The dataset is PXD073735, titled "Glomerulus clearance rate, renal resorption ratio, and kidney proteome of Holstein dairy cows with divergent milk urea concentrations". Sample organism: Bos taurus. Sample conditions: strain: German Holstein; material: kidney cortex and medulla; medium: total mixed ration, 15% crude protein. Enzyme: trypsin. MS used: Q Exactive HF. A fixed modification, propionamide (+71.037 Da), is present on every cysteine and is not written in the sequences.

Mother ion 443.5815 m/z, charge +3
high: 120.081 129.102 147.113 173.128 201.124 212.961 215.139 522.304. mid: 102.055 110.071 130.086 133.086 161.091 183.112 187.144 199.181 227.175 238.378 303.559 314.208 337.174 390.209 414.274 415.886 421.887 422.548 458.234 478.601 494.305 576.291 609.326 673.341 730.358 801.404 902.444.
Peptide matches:
#1 SLIITAGPWTNR (very strong)
Modifications: none; Molecular formula: C60H97N17O17; Calculated monoisotopic mass: 1327.7248 Da; Error: -1.6 ppm; Explained intensity: 32%; Bond coverage: 8 of 11; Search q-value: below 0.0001; Source protein: Peroxisomal sarcosine oxidase (PIPOX, Q29RU9); Taxon: Bos taurus; Order not shown by the fragments: S1-L2, T10-R12
Labelled peaks:
173.128: a2
183.112: b2-H2O
201.124: b2
314.208: b3
337.174: y5^2
390.209: y3
576.291: y4
673.341: y5
730.358: y6
801.404: y7
902.444: y8